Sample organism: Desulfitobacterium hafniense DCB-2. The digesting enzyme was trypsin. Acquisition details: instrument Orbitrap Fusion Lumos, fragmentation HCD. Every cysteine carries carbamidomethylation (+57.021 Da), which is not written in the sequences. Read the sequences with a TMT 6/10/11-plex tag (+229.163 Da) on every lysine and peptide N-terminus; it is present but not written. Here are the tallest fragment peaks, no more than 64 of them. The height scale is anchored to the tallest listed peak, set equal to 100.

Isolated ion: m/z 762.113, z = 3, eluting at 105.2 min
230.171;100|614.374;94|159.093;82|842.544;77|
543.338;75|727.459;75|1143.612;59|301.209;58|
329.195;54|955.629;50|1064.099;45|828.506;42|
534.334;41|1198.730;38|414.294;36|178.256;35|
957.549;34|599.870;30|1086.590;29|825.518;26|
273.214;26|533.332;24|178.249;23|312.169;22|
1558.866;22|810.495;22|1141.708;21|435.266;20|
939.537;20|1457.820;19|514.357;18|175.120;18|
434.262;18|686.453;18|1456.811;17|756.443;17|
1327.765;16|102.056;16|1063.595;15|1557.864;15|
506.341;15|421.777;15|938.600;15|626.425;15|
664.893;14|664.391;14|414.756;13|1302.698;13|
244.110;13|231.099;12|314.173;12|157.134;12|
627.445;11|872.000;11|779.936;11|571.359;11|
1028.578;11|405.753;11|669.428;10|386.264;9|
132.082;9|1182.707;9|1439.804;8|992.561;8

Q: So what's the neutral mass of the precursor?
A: The calculation (m/z − 1.00728) × 3 returns 2283.317 Da.

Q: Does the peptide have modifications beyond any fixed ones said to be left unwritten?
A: No.

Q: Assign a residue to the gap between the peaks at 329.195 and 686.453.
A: The match is lysine (K) with a TMT 6/10/11-plex tag: gap 357.258, residue mass 357.258.

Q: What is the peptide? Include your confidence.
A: AIEALTEEGWLGVKPGR - 99%

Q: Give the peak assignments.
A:
  102.06 imm(E)
  159.09 imm(W)
  175.12 y(1)
  230.17 whole tag
  231.10 int(TE)
  244.11 int(GW)
  273.21 a(1)
  301.21 b(1)
  312.17 y(3)-NH3
  314.17 int(IEA)
  329.20 y(3)
  414.29 b(2)
  421.78 y(6)²⁺
  514.36 int(GVK)
  543.34 b(3)
  571.36 y(8)²⁺
  599.87 y(9)²⁺
  614.37 b(4)
  627.45 int(LGVK)
  664.39 y(10)²⁺
  664.89 y(10)²⁺ isotope
  669.43 y(4)-NH3
  686.45 y(4)
  727.46 b(5)
  810.50 b(6)-H2O
  825.52 y(6)-NH3
  828.51 b(6)
  842.54 y(6)
  938.60 y(7)-NH3
  939.54 b(7)-H2O
  955.63 y(7)
  957.55 b(7)
  992.56 y(16)²⁺
  1086.59 b(8)
  1141.71 y(8)
  1143.61 b(9)
  1198.73 y(9)
  1327.77 y(10)
  1456.81 y(11)
  1457.82 y(11) isotope
  1557.86 y(12)
  1558.87 y(12) isotope